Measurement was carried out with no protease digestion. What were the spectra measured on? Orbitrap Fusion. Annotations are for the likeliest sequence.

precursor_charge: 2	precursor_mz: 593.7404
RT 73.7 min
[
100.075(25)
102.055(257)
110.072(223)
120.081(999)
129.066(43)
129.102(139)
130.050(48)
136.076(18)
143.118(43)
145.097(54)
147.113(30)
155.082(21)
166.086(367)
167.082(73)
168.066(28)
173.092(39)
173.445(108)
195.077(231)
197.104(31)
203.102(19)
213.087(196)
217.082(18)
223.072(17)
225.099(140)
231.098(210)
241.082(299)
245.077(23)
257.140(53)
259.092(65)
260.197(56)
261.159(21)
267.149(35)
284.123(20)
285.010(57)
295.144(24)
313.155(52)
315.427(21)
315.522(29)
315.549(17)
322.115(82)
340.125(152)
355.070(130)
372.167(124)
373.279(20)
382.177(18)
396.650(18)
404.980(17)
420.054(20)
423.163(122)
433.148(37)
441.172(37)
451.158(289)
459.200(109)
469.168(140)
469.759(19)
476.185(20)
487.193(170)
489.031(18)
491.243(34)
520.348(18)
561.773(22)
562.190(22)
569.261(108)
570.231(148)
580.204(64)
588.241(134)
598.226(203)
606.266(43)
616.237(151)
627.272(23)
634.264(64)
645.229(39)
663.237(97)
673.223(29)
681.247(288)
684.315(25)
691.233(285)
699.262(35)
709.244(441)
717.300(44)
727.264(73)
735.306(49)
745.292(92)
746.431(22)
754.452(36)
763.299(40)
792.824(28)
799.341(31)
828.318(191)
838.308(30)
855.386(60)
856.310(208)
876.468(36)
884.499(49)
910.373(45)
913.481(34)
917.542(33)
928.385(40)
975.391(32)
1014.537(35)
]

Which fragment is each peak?
mz,ion
102.06,a1
110.07,immonium H
120.08,immonium F
166.09,y1
231.10,a2
241.08,b2-H2O
259.09,b2
295.14,y2-H2O
313.16,y2
322.12,DSH-H2O internal
340.13,DSH internal
372.17,SHF internal
469.17,EDSH internal
487.19,DSHF internal
684.32,y5
709.24,b6-H2O
799.34,y6
856.31,b7-H2O
910.37,y7-H2O
928.39,y7

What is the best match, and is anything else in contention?
EEEDSHFFF - very high

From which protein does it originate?
Keratinocyte-associated transmembrane protein 2 (KCT2, Q8NC54), residues 193 to 201.